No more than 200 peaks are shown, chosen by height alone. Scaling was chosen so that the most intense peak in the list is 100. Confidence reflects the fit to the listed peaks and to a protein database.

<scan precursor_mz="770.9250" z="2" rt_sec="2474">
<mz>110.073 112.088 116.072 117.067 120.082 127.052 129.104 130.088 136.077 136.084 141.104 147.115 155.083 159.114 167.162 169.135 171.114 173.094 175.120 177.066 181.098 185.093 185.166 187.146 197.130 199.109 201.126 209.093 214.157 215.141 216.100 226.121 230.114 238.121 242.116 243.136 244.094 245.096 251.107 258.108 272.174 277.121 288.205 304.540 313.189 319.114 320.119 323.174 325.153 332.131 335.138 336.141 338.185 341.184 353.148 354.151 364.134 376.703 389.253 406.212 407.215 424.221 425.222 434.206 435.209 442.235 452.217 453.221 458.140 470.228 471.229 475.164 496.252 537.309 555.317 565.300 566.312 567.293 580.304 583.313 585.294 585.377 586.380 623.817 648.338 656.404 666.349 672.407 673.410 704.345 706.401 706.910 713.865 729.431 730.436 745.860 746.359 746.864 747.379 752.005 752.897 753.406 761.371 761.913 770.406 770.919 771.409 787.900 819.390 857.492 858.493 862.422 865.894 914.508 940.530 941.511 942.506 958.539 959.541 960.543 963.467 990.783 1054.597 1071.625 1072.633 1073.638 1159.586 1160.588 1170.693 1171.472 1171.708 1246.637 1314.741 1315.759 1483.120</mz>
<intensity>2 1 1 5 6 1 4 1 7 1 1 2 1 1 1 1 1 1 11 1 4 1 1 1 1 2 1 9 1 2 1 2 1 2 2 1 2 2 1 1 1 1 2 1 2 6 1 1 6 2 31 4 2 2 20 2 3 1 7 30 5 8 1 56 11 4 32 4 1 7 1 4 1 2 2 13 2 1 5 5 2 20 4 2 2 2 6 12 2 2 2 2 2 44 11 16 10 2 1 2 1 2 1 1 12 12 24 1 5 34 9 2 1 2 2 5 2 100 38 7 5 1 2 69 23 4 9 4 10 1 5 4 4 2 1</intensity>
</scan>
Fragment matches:
y(1) +R	175.120
y(2) +L	288.205
y(3) +T	389.253
y(5) +PV	585.377
y(6) +S	672.407
y(7) +G	729.431
y(8) +Q	857.492
y(9) +T	958.539
y(10) +I	1071.625
y(11) +V	1170.693
y(13) +GS	1314.741
y(14)^2 +P	706.401
b(5)	470.228
b(6) +I	583.313
y(9)-H2O	940.530
y(9)-NH3	941.511
y(10)-NH3	1054.597
b(2)-H2O	209.093
b(4)-H2O	353.148
b(5)-H2O	452.217
b(6)-H2O	565.300
b(7)-H2O	666.349
a(2)	199.109
a(5)	442.235
a(6)	555.317
prec-H2O^2	761.913
internal PG	155.083
internal PV-CO	169.135
internal SP	185.093
internal IT-CO	187.146
internal PV	197.130
internal VT	201.126
internal IT	215.141
internal TQ	230.114
internal PGS	242.116
internal PGSV	341.184
Imm-R-NH3	112.088
b(4)-H2O isotope	354.151
b(5)-H2O isotope	453.221
b(5) isotope	471.229
y(5) isotope	586.380
y(6) isotope	673.410
y(7) isotope	730.436
y(8) isotope	858.493
y(9) isotope	959.541
y(9) 2nd isotope	960.543
y(10) isotope	1072.633
y(10) 2nd isotope	1073.638
Shortlist:
  EPGSVITQGSPVTLR (0.99)
Theoretical neutral mass: 1539.8257 Da
Error: +6.3 ppm
Share of listed intensity explained: 59%
Bonds covered: 12 of 14
Observed mass: 1539.835 Da

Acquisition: Sample from Homo sapiens. Fragmentation | HCD.